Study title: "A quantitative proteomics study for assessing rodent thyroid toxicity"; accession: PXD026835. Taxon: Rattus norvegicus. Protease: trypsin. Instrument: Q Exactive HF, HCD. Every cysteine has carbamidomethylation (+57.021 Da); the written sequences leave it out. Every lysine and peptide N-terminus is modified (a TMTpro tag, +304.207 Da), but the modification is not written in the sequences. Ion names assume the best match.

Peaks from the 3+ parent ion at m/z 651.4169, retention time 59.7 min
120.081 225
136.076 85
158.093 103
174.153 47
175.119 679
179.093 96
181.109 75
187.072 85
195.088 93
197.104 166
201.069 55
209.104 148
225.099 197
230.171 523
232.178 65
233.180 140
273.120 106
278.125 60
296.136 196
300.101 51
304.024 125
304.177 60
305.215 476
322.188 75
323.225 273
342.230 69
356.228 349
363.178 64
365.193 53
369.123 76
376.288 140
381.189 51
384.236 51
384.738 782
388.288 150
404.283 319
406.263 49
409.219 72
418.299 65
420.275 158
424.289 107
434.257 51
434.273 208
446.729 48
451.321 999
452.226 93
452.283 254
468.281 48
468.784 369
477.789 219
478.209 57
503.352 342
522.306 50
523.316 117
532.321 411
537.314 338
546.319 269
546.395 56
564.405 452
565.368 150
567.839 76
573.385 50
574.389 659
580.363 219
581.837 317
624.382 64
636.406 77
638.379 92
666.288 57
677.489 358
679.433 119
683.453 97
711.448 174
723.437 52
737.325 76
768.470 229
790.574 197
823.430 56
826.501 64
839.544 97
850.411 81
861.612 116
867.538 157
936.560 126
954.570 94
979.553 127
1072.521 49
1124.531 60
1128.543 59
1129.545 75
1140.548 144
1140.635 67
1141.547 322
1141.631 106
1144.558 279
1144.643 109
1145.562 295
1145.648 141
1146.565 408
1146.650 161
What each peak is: 181.11 (int AH-28) | 195.09 (int HG) | 197.10 (int SH-28) | 209.10 (int AH) | 225.10 (int SH) | 278.13 (int SHA-18) | 296.14 (int SHA) | 305.22 (cleaved tag) | 322.19 (int HAI) | 356.23 (b(4)(2+)) | 365.19 (int VAHG) | 376.29 (a(1)) | 381.19 (int HGVS) | 384.74 (b(5)(2+)) | 404.28 (b(1)) | 409.22 (int SHAI) | 434.27 (b(6)(2+)) | 451.32 (y(1)) | 468.78 (b(7)-18(2+)) | 477.79 (b(7)(2+)) | 503.35 (b(2)) | 537.31 (b(8)-18(2+)) | 546.32 (b(8)(2+)) | 546.40 (a(3)) | 564.41 (y(2)) | 574.39 (b(3)) | 581.84 (b(9)(2+)) | 638.38 (b(10)(2+)) | 677.49 (y(3)) | 683.45 (a(4)) | 711.45 (b(4)) | 768.47 (b(5)) | 790.57 (y(4)) | 839.54 (a(6)) | 861.61 (y(5)) | 867.54 (b(6)) | 936.56 (b(7)-18) | 954.57 (b(7))
Top hit: VVAHGVSHAILLK
Posterior probability: 0.99
Close rivals: nothing close
Modified residues: only the fixed ones
Formula: C78[13C]14H156N20[15N]4O21
Precursor mass error: +3.1 ppm
Bond coverage: 12 of 12
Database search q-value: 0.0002
Species: Rattus norvegicus